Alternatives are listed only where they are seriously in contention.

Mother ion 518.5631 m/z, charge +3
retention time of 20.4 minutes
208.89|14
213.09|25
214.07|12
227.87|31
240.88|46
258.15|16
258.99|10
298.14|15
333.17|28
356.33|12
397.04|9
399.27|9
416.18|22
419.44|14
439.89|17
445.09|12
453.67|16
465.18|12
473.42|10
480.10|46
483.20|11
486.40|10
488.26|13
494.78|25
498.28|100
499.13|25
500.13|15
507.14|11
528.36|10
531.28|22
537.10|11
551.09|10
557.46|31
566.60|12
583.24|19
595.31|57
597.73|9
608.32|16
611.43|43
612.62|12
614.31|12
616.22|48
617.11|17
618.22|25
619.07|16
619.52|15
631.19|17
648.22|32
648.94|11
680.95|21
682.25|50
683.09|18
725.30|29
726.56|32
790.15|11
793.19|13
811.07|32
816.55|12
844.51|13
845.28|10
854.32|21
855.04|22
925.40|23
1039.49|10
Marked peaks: 333.17 y3+ | 480.10 y4+ | 595.31 y5+ | 682.25 y6+ | 811.07 y7+ | 925.40 y8+ | 597.73 y10++ | 648.22 y11++ | 611.43 b10++ | 258.15 y2-H2O+ | 498.28 b4-H2O+ | 499.13 b4-H2O+ isotope | 683.09 y6+ isotope
Best hit: EETRLNESDM[Oxidation]GEK
Conf.: 0.99
Mods: oxidation on M10
Monoisotopic mass: 1552.6675 Da
Precursor error: -0.0 ppm
Intensity explained: 36%
Bonds covered: 8 of 12
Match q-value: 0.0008
Precursor neutral mass: 1552.667 Da
Termini: one end was not made by the enzyme

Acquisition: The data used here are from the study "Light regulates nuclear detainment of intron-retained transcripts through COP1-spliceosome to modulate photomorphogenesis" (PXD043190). Sample organism: Arabidopsis thaliana. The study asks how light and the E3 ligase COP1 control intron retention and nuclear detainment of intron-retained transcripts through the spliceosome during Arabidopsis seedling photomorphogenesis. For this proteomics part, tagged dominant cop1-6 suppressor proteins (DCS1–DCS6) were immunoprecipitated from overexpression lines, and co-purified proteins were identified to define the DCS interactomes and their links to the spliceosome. The sample: genotype: DCS5 overexpression (YFP tag); treatment: immunoprecipitation bait DCS5 (YFP tag). Proteolysis: trypsin. Fragment spectra were generated by HCD and measured on Orbitrap Fusion. Low-resolution MS/MS; allow 0.5 m/z on fragment masses.